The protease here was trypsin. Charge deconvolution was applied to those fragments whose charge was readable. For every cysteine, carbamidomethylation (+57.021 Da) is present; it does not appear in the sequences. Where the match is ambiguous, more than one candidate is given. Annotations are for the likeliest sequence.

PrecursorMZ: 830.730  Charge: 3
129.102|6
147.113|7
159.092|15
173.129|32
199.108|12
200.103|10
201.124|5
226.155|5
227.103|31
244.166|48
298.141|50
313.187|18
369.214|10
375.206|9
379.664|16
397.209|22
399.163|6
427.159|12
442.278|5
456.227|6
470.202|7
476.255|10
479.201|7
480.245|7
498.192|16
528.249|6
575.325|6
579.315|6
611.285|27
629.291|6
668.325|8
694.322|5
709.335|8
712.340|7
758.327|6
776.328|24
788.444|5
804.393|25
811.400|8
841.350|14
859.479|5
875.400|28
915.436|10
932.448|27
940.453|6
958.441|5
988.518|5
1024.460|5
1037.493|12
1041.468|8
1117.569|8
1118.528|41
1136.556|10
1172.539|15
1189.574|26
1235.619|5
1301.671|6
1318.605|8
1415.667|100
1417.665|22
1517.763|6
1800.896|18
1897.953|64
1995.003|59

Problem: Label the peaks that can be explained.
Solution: y1 +K at 147.11; y2 +P at 244.17; y3 +M at 375.21; y4 +T at 476.26; y5 +V at 575.33; y7 +ND at 804.39; y8 +Q at 932.45; y9 +W at 1118.53; y10 +A at 1189.57; y11 +E at 1318.61; y12 +P at 1415.67; b2 +SL at 201.12; y1-H2O at 129.10; y2-H2O at 226.16; y8-NH3 at 915.44; y10-NH3 at 1172.54; b5-H2O at 480.25; b6-H2O at 579.32; b8-H2O at 811.40; b9-H2O at 958.44; a2 at 173.13; internal PEA at 298.14; internal PEAV at 397.21; internal VMTM[Oxidation] at 479.20; internal PEAVM at 528.25; immonium W at 159.09

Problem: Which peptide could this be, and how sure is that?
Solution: SLPEAVMTM[Oxidation]VPEAWQNDVTMPK
Certainty: 0.90
Not ruled out: SLPEAVM[Oxidation]TMVPEAWQNDVTMPK (confidence 0.10)
Localization is not certain.

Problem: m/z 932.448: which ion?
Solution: You are looking at y8 at m/z 932.448, which corresponds to the last 8 residues (QNDVTMPK), charge 1+.

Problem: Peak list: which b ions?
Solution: b2.

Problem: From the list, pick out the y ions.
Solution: y1, y2, y3, y4, y5, y7, y8, y9, y10, y11 and y12.

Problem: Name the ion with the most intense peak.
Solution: That's y12 at m/z 1415.667, in other words the last 12 residues (PEAWQNDVTMPK), charge 1+.